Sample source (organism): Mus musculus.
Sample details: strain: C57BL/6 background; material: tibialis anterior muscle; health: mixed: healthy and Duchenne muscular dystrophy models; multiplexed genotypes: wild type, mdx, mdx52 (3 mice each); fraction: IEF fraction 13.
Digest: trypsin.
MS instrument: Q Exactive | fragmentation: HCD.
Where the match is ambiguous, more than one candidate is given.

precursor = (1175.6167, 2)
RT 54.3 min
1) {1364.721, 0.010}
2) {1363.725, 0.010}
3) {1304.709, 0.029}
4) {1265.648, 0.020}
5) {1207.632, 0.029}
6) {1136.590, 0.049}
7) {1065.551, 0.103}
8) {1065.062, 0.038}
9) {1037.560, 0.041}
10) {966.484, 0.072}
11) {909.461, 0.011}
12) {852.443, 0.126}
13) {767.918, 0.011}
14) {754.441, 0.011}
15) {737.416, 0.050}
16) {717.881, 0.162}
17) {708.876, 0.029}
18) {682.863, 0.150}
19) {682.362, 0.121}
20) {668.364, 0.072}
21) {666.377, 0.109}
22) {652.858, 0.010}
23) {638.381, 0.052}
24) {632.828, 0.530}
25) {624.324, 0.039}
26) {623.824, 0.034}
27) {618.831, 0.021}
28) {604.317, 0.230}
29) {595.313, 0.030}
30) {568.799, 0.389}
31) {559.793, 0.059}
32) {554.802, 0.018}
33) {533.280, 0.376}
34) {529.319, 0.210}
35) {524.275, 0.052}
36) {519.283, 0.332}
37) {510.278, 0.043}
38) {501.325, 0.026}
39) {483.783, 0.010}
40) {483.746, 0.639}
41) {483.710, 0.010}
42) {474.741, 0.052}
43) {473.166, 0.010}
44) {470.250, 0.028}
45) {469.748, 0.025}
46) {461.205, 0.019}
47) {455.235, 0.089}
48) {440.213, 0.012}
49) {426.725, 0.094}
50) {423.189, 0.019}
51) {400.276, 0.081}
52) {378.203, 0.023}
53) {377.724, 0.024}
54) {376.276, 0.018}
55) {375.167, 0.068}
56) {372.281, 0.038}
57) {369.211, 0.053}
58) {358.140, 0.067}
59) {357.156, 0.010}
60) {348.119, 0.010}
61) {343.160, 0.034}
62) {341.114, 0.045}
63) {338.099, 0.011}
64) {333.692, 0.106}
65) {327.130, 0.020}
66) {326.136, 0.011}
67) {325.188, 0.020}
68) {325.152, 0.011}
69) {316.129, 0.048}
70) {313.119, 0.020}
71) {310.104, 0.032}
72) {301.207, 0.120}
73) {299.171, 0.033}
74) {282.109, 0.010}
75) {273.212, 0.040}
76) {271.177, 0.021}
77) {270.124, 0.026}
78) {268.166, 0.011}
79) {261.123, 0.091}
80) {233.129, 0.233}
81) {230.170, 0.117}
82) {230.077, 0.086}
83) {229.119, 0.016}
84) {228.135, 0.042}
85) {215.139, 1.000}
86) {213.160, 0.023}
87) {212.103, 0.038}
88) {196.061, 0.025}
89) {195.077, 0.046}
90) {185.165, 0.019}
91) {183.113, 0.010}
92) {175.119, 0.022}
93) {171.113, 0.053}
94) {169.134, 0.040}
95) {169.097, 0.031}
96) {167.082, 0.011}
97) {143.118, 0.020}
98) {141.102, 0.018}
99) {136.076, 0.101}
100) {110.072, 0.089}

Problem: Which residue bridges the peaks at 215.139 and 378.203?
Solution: The interval measures 163.064 and matches tyrosine (Y), residue mass 163.063.

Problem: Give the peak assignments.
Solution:
215.139: y2 +PV
378.203: y3 +Y
301.207: b1 +(tmt)-A
400.276: b2 +V
529.319: b3 +E
666.377: b4 +H
737.416: b5 +A
852.443: b6 +D
909.461: b7 +G
966.484: b8 +G
1065.551: b9 +V
1136.590: b10 +A
1207.632: b11 +A
604.317: b11^2
632.828: b12^2 +G
1363.725: b13 +V
682.362: b13^2
717.881: b14^2 +A
595.313: b11-H2O^2
623.824: b12-H2O^2
708.876: b14-H2O^2
273.212: a1
372.281: a2
501.325: a3
638.381: a4
1037.560: a9
143.118: VA-CO internal
171.113: VA internal
185.165: VL-CO internal
212.103: NP internal
213.160: VL internal
228.135: GVA internal
229.119: VE internal
230.077: DN internal
233.129: PY-CO internal
261.123: PY internal
299.171: GVAA internal
327.130: DNP internal
343.160: LDN internal
375.167: NPY internal
440.213: LDNP internal
110.072: imm. H
136.076: imm. Y
230.170: cleaved tag
624.324: b12-H2O^2 M+1
682.863: b13^2 M+1
1364.721: b13 M+1

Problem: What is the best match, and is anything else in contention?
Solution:
1. (tmt)-AVEHADGGVAAGVAVLDNPYPV (confidence 99%)

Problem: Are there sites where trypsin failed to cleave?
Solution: It has none.